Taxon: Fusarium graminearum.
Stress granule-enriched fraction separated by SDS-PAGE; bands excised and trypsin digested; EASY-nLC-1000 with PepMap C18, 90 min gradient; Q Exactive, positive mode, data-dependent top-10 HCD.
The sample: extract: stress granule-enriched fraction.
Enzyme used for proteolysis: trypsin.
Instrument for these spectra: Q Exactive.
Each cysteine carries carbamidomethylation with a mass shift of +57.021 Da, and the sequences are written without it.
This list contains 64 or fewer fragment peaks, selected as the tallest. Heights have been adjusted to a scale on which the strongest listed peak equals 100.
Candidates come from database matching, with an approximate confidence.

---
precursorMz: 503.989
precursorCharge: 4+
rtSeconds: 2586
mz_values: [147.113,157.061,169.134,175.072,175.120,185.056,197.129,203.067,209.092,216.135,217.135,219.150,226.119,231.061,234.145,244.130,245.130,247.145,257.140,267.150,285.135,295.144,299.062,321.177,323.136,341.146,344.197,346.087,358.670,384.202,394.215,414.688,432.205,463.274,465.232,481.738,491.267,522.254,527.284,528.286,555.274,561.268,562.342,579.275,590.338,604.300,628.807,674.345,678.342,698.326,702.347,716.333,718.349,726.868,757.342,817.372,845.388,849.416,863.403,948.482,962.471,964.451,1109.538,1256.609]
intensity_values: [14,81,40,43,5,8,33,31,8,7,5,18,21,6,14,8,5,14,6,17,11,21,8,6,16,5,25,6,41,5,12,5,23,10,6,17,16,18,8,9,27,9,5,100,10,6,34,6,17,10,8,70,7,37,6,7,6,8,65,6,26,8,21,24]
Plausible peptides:
1. SDN(deam)DKPVFFVFHGGSGSSK | good, 90%
PTMs: deamidation on N3; Taxon: Gibberella zeae; Observed mass: 2011.927 Da
Peaks accounted for:
| m/z | ion |
|---|---|
| 579.275 | y7 |
| 716.333 | y8 |
| 863.403 | y9 |
| 175.072 | a2 |
| 358.670 | y8++ |
| 169.134 | int. PV-CO |
| 726.868 | y14++ |
| 628.807 | y12++ |
| 197.129 | int. PV |
| 203.067 | b2 |
| 555.274 | y11++ |
| 962.471 | y10 |
| 344.197 | int. PVF |
| 1256.609 | y12 |
| 432.205 | y9++ |
| 1109.538 | y11 |
| 295.144 | int. FF |
| 522.254 | y6 |
| 219.150 | int. VF-CO |
| 267.150 | int. FF-CO |
| 481.738 | y10++ |
| 678.342 | y13++ |
| 491.267 | int. PVFF |
| 247.145 | int. VF |
| 147.113 | y1 |
| 234.145 | y2 |
| 394.215 | int. VFF |
| 285.135 | int. FH |
| 590.338 | int. PVFFV |
| 698.326 | y8-H2O |
| 561.268 | y7-H2O |
| 185.056 | b2-H2O |
| 244.130 | int. DK |
| 718.349 | y14-NH3++ |
| 216.135 | y2-H2O |
| 604.300 | y17+++ |
| 757.342 | b7 |
| 845.388 | y9-H2O |
| 321.177 | y3 |
| 231.061 | int. DN(deam) |
| 465.232 | y5 |
| 257.140 | int. FH-CO |
| 346.087 | int. DN(deam)D |
| 384.202 | int. VFH |